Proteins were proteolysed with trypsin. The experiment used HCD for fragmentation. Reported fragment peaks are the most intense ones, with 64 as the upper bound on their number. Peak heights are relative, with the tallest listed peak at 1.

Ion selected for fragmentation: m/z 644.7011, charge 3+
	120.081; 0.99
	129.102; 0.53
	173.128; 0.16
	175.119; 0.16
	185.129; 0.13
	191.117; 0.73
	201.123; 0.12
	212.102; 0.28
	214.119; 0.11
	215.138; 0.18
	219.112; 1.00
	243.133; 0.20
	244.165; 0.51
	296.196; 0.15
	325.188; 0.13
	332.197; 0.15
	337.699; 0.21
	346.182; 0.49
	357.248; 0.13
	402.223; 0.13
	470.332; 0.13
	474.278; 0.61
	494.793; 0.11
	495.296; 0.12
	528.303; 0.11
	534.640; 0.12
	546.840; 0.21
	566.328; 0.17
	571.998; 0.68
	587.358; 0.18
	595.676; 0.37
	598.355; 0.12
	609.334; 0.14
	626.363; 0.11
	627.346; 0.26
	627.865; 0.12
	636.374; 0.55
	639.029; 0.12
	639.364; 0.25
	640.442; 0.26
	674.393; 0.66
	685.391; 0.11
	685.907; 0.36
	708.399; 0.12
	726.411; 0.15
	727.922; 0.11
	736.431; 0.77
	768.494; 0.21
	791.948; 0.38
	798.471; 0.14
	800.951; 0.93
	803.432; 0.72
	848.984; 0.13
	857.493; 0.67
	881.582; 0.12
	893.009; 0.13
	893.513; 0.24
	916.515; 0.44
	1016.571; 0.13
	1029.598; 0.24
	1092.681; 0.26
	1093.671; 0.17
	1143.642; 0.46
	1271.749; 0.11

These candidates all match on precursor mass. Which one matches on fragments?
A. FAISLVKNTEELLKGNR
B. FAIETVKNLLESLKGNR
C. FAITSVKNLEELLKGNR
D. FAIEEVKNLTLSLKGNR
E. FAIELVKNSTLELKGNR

FAIETVKNLLESLKGNR, labeled B. In terms of matched b and y ions, the counts are 9 for A, 21 for B, 9 for C, 12 for D and 10 for E.

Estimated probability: 0.99
What each peak is: y_1 (175.119), y_3 (346.182), y_4 (474.278), y_5 (587.358), y_6 (674.393), y_6(2+) (337.699), y_7 (803.432), y_7(2+) (402.223), y_8 (916.515), y_9 (1029.598), y_10 (1143.642), y_11 (1271.749), y_11(2+) (636.374), y_12(2+) (685.907), y_13(2+) (736.431), y_14(2+) (800.951), y_15(2+) (857.493), y_15(3+) (571.998), y_16(2+) (893.009), y_16(3+) (595.676), b_2 (219.112), b_3 (332.197), b_9 (1016.571), y_11-NH3(2+) (627.865), y_13-NH3(2+) (727.922), y_14-H2O(2+) (791.948), y_15-NH3(2+) (848.984), a_2 (191.117), p-NH3(3+) (639.029), internal-TV-CO (173.128), internal-AI (185.129), internal-TV (201.123), internal-IE-CO (215.138), internal-IE (243.133), imm. F (120.081), p-NH3(3+) 13C (639.364), y_16(2+) 13C (893.513)